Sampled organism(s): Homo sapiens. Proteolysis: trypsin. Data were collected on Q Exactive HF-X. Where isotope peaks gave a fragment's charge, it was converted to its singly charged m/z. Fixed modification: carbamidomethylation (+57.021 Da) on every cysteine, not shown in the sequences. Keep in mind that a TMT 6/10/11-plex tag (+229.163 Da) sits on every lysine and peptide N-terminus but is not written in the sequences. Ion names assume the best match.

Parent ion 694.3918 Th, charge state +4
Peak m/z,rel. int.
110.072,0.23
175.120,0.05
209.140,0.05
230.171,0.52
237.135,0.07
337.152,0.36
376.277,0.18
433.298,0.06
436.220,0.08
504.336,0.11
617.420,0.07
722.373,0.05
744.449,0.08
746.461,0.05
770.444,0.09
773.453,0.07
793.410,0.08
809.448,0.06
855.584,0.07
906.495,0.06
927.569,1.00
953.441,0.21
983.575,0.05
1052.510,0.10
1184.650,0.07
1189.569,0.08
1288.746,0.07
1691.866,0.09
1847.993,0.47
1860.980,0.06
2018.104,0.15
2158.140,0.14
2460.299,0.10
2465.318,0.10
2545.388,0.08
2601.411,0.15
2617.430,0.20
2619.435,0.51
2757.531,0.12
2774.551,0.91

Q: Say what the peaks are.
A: 376.28 -> y1 | 504.34 -> y2 | 617.42 -> y3 | 746.46 -> y4 | 906.50 -> y5 | 1847.99 -> y11 | 927.57 -> b4 | 1184.65 -> b6 | 2158.14 -> b12 | 2774.55 -> p | 230.17 -> cleaved tag

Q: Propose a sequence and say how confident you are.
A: PQKDPCQKQACEIQK
Confidence: firm
Other candidates: none in contention